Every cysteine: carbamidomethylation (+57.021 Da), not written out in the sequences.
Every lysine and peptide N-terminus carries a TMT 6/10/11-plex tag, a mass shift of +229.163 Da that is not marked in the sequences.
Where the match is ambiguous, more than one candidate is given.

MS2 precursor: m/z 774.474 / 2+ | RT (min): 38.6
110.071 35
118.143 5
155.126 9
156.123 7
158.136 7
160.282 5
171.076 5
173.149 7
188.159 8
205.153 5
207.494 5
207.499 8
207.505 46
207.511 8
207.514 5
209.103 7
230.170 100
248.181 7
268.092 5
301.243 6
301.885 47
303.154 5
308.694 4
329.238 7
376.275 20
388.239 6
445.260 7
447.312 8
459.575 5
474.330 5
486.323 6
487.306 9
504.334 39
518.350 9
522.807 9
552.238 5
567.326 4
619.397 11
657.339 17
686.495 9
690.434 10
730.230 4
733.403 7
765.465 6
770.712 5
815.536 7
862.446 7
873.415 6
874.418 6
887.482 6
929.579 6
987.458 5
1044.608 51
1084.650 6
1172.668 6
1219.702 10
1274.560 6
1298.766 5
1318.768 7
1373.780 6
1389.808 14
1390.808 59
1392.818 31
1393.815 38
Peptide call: VKENDQK - 99%
Modified residues: only the fixed ones; Intensity explained: 36%; Cleavages seen: 6 of 6; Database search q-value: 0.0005; Source protein: Large ribosomal subunit protein eL21 (Rpl21, O09167); Position in protein: 109-115; Taxon: Mus musculus; Observed mass: 1546.933 Da; Order not fixed by the main ion series: none
Marked peaks: y1 +K (376.28), y2 +Q (504.33), y4 +ND (733.40), y5 +E (862.45), y6 +K (1219.70), b1 +V (329.24), b2 +K (686.50), b3 +E (815.54), b4 +N (929.58), b5 +D (1044.61), b5++ (522.81), b6 +Q (1172.67), y2-H2O (486.32), y2-NH3 (487.31), a1 (301.24), precursor-H2O++ (765.47), whole tag (230.17)

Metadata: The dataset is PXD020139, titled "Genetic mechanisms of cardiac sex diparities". The sample was taken from Mus musculus. Sample details: material: heart; mixed conditions: sexes and strains or genotypes in one TMT set; fraction: 3. Peptides were produced with trypsin as the protease. Note that the data were acquired on Q Exactive HF with HCD fragmentation.